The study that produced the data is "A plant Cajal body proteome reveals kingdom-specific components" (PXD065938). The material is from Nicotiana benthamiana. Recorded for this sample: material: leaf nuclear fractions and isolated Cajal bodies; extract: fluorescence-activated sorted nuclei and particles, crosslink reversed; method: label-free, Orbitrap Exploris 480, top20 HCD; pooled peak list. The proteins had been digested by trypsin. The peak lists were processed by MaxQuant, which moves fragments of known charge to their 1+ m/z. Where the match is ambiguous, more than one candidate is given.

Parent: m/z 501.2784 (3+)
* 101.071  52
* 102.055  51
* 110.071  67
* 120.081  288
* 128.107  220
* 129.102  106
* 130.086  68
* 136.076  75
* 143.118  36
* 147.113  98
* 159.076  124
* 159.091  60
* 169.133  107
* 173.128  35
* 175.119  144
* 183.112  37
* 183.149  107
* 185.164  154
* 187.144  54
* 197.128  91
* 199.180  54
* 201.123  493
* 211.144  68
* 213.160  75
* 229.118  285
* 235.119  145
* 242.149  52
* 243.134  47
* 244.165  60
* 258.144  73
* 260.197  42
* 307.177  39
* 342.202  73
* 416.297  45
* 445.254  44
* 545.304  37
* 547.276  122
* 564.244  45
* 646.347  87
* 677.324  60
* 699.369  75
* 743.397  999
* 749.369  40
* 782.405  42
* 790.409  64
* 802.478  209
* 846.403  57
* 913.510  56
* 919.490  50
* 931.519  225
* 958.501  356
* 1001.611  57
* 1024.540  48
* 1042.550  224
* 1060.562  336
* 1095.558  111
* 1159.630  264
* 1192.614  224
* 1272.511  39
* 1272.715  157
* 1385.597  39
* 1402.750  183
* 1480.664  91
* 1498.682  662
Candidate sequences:
- VPLPHPALLEEMR, 99%
Modified residues: none; Elemental formula: C68H112N18O18S; Theoretical neutral mass: 1500.8123 Da; Error: +0.7 ppm; Explained intensity: 18%; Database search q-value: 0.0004; Residues the ladder does not order: P6-A7, E10-M12
Fragment annotation:
y1	175.119
y4	564.244
y5	677.324
y6	790.409
y8	958.501
y9	1095.558
y10	1192.614
y12	1402.750
b2	197.128
a2	169.133
E immonium	102.055
H immonium	110.071